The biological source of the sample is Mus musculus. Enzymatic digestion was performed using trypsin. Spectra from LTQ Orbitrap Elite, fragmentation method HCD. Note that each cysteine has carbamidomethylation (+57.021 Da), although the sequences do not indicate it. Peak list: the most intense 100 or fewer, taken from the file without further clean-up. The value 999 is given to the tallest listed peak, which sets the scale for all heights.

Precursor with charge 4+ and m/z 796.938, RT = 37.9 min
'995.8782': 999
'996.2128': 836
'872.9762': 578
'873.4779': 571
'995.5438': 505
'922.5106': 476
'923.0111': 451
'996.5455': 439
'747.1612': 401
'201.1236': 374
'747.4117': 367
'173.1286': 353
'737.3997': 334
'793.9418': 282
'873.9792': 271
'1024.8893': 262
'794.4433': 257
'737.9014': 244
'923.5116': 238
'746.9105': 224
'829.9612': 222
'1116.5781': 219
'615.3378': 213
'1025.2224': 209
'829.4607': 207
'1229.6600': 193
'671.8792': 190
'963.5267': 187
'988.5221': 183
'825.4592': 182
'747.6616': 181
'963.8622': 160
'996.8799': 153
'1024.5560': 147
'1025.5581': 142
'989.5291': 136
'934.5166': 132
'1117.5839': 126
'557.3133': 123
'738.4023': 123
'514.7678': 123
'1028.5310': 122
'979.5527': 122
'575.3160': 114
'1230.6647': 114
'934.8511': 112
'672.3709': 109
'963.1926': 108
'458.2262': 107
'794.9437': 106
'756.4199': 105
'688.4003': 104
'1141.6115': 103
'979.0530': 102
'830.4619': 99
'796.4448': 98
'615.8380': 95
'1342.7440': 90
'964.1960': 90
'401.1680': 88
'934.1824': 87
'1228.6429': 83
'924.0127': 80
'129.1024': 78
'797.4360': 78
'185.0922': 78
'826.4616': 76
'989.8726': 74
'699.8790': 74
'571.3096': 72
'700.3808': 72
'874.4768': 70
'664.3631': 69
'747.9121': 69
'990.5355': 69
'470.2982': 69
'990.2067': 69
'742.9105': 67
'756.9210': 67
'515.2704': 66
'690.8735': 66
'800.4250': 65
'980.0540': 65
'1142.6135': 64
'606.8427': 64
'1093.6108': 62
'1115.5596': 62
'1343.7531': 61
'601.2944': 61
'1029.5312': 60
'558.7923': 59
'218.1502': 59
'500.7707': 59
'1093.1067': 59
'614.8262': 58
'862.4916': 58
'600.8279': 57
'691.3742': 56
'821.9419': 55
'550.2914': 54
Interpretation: ISPSTDSLAKDLIVSALMLIQYHLTQQAK
Conf.: confident, 99%
PTMs: none; Chemical formula: C142H238N36O44S; Bonds covered: 20 of 28; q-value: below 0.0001; Order not fixed by the main ion series: T5-K10, T25-Q27, A28-K29
Annotation: 995.88 is y27^3 isotope | 996.21 is y27^3 2nd isotope | 872.98 is y15^2 | 873.48 is y15^2 isotope | 995.54 is y27^3 | 922.51 is y16^2 | 923.01 is y16^2 isotope | 996.55 is y27^3 3rd isotope | 747.16 is y27^4 isotope | 201.12 is b2 | 747.41 is y27^4 2nd isotope | 173.13 is a2 | 737.40 is y12^2 | 793.94 is y13^2 | 873.98 is y15^2 2nd isotope | 1024.89 is y28^3 isotope | 794.44 is y13^2 isotope | 737.90 is y12^2 isotope | 923.51 is y16^2 2nd isotope | 746.91 is y27^4 | 829.96 is y14^2 isotope | 1116.58 is y9 | 615.34 is y10^2 | 1025.22 is y28^3 2nd isotope | 829.46 is y14^2 | 1229.66 is y10 | 671.88 is y11^2 | 963.53 is y26^3 isotope | 988.52 is y8 | 825.46 is y7 | 747.66 is y27^4 3rd isotope | 963.86 is y26^3 2nd isotope | 1024.56 is y28^3 | 1025.56 is y28^3 3rd isotope | 989.53 is y8 isotope | 934.52 is y25^3 isotope | 1117.58 is y9 isotope | 738.40 is y12^2 2nd isotope | 979.55 is y17^2 isotope | 575.32 is y5 | 1230.66 is y10 isotope | 934.85 is y25^3 2nd isotope | 963.19 is y26^3 | 794.94 is y13^2 2nd isotope | 688.40 is y6 | 979.05 is y17^2 | 830.46 is y14^2 2nd isotope | 615.84 is y10^2 isotope | 1342.74 is y11 | 964.20 is y26^3 3rd isotope | 401.17 is internal PSTD | 934.18 is y25^3 | 1228.64 is b12 | 924.01 is y16^2 3rd isotope | 129.10 is y1-H2O | 185.09 is internal SP | 826.46 is y7 isotope | 874.48 is y15^2 3rd isotope | 990.54 is y8 2nd isotope | 470.30 is internal KDLI | 980.05 is y17^2 2nd isotope | 1093.61 is y19^2 isotope | 1115.56 is b11 | 1343.75 is y11 isotope | 558.79 is y9^2 | 218.15 is y2 | 500.77 is b10^2 | 1093.11 is y19^2 | 614.83 is b12^2